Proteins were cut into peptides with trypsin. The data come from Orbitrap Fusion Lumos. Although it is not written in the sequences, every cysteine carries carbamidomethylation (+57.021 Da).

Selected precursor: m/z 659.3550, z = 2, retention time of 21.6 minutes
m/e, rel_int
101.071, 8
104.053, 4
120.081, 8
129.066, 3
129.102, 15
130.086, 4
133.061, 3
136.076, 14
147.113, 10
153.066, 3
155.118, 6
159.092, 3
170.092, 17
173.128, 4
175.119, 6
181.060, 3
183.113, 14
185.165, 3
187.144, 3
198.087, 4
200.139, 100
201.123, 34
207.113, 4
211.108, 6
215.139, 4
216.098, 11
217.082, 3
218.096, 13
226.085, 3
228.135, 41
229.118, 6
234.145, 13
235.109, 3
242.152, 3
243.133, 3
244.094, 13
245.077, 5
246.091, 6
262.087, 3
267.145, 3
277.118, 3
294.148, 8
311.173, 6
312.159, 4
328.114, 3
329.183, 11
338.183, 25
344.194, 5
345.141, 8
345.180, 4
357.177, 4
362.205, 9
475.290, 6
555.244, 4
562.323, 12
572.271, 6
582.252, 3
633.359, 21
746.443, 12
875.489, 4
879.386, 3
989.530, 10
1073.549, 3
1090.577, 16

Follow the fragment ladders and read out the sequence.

Precursor at m/z 659.3550 and 2+, hence neutral mass 1316.695 Da.

Start at 19.018 (water plus a proton) and follow the y series from the C-terminus:
y1 147.113: +128.095 = K
y2 234.145: +87.032 = S
y3 362.205: +128.060 = Q
y4 475.290: +113.085 = L/I
y5 562.323: +87.033 = S
y6 633.359: +71.036 = A
y7 746.443: +113.084 = L/I
y8 875.489: +129.046 = E
y9 989.530: +114.041 = N
y10 1090.577: +101.047 = T
From the last y ion to the whole peptide (MH+): 227.13 = perhaps A + R, or L/I + N, or Q + V (order unknown)

We read the b series from the N-terminus, starting from a proton (1.007):
b2 228.135: +227.128 = perhaps A + R, or L/I + N, or Q + V (order unknown)
b3 329.183: +101.048 = T
b5 572.271: +243.088 = perhaps D + Q, or E + N, or G + W (order unknown)

Sequence with mass gaps: {227.128}TNELASLQSK. L is written for L/I.

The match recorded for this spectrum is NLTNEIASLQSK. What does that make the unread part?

227.128 Da is NL, whose residues add up to 227.127.
Its calculated mass is 1316.694 Da, and the precursor gives 1316.695.

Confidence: 0.99
Labelled peaks: 147.113 y(1); 234.145 y(2); 362.205 y(3); 475.290 y(4); 562.323 y(5); 633.359 y(6); 746.443 y(7); 875.489 y(8); 989.530 y(9); 1090.577 y(10); 228.135 b(2); 329.183 b(3); 572.271 b(5); 129.102 y(1)-H2O; 130.086 y(1)-NH3; 344.194 y(3)-H2O; 345.180 y(3)-NH3; 1073.549 y(10)-NH3; 211.108 b(2)-NH3; 311.173 b(3)-H2O; 312.159 b(3)-NH3; 555.244 b(5)-NH3; 200.139 a(2); 173.128 int(SL-CO); 183.113 int(SL-H2O); 187.144 int(LT-CO); 198.087 int(TN-H2O); 201.123 int(SL); 215.139 int(LT); 216.098 int(TN); 226.085 int(NE-H2O); 242.152 int(LQ); 243.133 int(EI); 244.094 int(NE); 345.141 int(TNE); 357.177 int(NEI); 101.071 imm. Q